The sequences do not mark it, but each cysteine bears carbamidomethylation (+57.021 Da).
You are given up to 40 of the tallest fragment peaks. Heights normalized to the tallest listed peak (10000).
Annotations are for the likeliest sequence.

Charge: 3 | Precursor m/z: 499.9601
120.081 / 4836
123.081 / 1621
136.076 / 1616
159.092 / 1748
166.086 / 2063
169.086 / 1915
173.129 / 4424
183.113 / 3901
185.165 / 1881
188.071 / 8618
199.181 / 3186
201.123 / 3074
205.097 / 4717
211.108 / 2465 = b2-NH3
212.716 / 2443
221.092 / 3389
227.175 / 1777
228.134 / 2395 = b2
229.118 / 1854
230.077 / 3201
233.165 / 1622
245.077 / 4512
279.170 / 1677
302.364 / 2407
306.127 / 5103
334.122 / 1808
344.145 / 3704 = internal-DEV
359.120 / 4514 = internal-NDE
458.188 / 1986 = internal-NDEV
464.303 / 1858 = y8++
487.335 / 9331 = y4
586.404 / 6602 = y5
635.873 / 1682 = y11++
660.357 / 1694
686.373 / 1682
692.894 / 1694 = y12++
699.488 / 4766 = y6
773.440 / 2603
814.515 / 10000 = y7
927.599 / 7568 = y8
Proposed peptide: LNDEVIDLVALRK, confident, 99%
Mods: none | Formula: C66H116N18O21 | Monoisotopic mass: 1496.8562 Da | Precursor error: +1.5 ppm | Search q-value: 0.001 | Protein: Large ribosomal subunit protein uL15 (rplO, Q5ZYM4) | Location: 85-97 | Neutral mass: 1496.858 Da

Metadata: The sample analysed here came from Legionella pneumophila. Proteins were subjected to digestion with trypsin. Mass spectrometer: Q Exactive. Fragmentation method: HCD.